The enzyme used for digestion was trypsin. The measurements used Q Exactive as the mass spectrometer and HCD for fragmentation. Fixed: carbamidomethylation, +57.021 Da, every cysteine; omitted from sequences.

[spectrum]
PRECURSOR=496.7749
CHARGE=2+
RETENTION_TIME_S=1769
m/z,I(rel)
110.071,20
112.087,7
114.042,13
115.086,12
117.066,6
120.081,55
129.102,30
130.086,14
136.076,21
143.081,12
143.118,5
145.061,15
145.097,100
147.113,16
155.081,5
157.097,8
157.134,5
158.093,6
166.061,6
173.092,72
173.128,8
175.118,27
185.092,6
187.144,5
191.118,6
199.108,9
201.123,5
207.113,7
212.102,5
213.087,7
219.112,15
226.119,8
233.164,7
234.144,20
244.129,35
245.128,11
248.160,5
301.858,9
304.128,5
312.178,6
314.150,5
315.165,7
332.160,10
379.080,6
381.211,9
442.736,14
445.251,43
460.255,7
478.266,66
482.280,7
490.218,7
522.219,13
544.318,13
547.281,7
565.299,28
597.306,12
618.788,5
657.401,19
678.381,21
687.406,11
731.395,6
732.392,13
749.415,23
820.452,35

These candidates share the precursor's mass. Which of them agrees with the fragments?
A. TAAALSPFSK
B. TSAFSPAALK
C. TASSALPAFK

A, i.e. TAAALSPFSK. b and y ions that find a matching peak: 11 for A, 1 for B and 3 for C.

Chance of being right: 99%
Annotated peaks: internal AA-CO at 115.086, F immonium at 120.081, y1-H2O at 129.102, y1-NH3 at 130.086, internal AA at 143.081, a2 at 145.097, y1 at 147.113, b2-H2O at 155.081, internal SP-CO at 157.097, b2 at 173.092, internal LS-CO at 173.128, internal SP at 185.092, internal LS at 201.123, b3-H2O at 226.119, y2 at 234.144, b3 at 244.129, internal PF at 245.128, internal SPF-H2O at 314.150, b4 at 315.165, internal SPF at 332.160, y3 at 381.211, y4-H2O at 460.255, y4 at 478.266, y5-H2O at 547.281, y5 at 565.299, y6 at 678.381, y7-NH3 at 732.392, y7 at 749.415, y8 at 820.452